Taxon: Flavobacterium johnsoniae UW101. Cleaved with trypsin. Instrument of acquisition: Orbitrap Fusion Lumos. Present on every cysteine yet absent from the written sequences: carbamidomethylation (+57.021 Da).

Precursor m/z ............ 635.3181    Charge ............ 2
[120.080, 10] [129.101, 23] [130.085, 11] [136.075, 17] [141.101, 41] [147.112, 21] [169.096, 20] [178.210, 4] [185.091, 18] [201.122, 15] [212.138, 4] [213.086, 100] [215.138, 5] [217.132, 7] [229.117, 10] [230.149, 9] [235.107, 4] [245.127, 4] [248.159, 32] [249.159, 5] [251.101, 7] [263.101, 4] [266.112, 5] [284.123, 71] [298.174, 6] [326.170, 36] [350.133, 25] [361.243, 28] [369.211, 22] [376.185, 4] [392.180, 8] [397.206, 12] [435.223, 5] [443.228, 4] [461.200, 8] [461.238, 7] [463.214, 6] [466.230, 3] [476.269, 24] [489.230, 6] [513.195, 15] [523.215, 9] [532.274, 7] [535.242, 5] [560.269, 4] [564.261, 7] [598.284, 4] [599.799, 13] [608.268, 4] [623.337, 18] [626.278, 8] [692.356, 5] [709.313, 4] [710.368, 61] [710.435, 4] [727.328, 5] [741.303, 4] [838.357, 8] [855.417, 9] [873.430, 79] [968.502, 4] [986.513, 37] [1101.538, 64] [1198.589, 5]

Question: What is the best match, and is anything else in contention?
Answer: APDLYSFDLTK [0.99]

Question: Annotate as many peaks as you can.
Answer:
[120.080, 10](imm(F)) [129.101, 23](y_1-18) [130.085, 11](y_1-17) [136.075, 17](imm(Y)) [141.101, 41](a_2) [147.112, 21](y_1) [169.096, 20](b_2) [178.210, 4](none) [185.091, 18](internal PD-28) [201.122, 15](internal DL-28) [212.138, 4](none) [213.086, 100](internal PD) [215.138, 5](internal LT) [217.132, 7](none) [229.117, 10](internal DL) [230.149, 9](y_2-18) [235.107, 4](internal SF) [245.127, 4](none) [248.159, 32](y_2) [249.159, 5](none) [251.101, 7](internal YS) [263.101, 4](internal FD) [266.112, 5](b_3-18) [284.123, 71](b_3) [298.174, 6](none) [326.170, 36](internal PDL) [350.133, 25](internal SFD) [361.243, 28](y_3) [369.211, 22](a_4) [376.185, 4](internal FDL) [392.180, 8](internal DLY) [397.206, 12](b_4) [435.223, 5](none) [443.228, 4](none) [461.200, 8](none) [461.238, 7](none) [463.214, 6](internal SFDL) [466.230, 3](none) [476.269, 24](y_4) [489.230, 6](internal PDLY) [513.195, 15](internal YSFD) [523.215, 9](none) [532.274, 7](a_5) [535.242, 5](none) [560.269, 4](b_5) [564.261, 7](none) [598.284, 4](none) [599.799, 13](y_10^2) [608.268, 4](none) [623.337, 18](y_5) [626.278, 8](none) [692.356, 5](y_6-18) [709.313, 4](none) [710.368, 61](y_6) [710.435, 4](none) [727.328, 5](none) [741.303, 4](none) [838.357, 8](none) [855.417, 9](y_7-18) [873.430, 79](y_7) [968.502, 4](y_8-18) [986.513, 37](y_8) [1101.538, 64](y_9) [1198.589, 5](y_10)

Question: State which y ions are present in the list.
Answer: y1, y2, y3, y4, y5, y6, y7, y8, y9 and y10.

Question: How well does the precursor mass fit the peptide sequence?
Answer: Compared with the calculated m/z (635.3217), the error amounts to -5.7 ppm.

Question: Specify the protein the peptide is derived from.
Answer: Predicted MutT/NUDIX hydrolase family protein (Fjoh_3393, A5FEF6), residues 225 to 235.

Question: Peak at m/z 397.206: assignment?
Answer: The peak at m/z 397.206 is b_4: the first 4 residues (APDL), charge 1+.